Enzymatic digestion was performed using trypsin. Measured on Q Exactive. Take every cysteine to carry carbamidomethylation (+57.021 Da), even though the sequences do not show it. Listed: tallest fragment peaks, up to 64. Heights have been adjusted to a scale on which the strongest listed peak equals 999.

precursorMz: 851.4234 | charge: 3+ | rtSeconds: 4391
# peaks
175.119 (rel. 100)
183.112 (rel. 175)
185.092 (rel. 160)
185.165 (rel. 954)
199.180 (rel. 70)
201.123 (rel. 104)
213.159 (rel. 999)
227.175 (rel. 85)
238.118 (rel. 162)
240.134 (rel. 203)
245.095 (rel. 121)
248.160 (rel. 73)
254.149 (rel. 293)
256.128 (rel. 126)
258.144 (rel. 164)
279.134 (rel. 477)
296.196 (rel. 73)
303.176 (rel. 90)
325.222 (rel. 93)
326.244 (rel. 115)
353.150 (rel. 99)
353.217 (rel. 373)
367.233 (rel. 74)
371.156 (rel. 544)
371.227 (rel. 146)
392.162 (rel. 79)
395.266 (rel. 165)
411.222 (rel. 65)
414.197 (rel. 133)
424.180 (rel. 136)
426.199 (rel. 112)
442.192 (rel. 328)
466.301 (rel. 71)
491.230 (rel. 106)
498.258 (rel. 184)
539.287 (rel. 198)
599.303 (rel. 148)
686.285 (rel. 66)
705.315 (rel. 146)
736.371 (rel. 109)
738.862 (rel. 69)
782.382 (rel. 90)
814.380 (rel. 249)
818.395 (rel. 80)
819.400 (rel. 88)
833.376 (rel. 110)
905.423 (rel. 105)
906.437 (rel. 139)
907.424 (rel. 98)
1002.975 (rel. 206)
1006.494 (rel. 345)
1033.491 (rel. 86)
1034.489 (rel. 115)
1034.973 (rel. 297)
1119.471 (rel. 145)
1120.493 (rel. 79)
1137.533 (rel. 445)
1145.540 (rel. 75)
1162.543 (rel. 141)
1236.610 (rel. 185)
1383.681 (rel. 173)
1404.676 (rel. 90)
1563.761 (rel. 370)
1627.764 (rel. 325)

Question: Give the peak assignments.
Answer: 248.160 = y2 +TK, 411.222 = y3 +Y, 498.258 = y4 +S, 599.303 = y5 +T, 736.371 = y6 +H, 1006.494 = y9 +GVN, 1137.533 = y10 +M, 1236.610 = y11 +V, 1383.681 = y12 +F, 1627.764 = y14 +PM(ox), 814.380 = y14++, 907.424 = y16++ +DA, 1034.973 = y19++ +PSA, 818.395 = y23+++, 213.159 = b2 +VI, 326.244 = b3 +I, 833.376 = y7-NH3, 1120.493 = y10-NH3, 1563.761 = y14-CH4SO, 782.382 = y14-CH4SO++, 1002.975 = y19-CH4SO++, 395.266 = b4-H2O, 466.301 = b5-H2O, 185.165 = a2, 183.112 = int. IS-H2O, 185.092 = int. PS, 199.180 = int. II-CO, 201.123 = int. IS, 227.175 = int. II, 238.118 = int. SAP-H2O, 245.095 = int. PM(ox), 256.128 = int. SAP, 371.156 = int. PSAD, 392.162 = int. PM(ox)F, 442.192 = int. PSADA, 491.230 = int. PM(ox)FV

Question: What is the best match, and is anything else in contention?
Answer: VIISAPSADAPM(ox)FVMGVNHTSYTK (confidence 99%)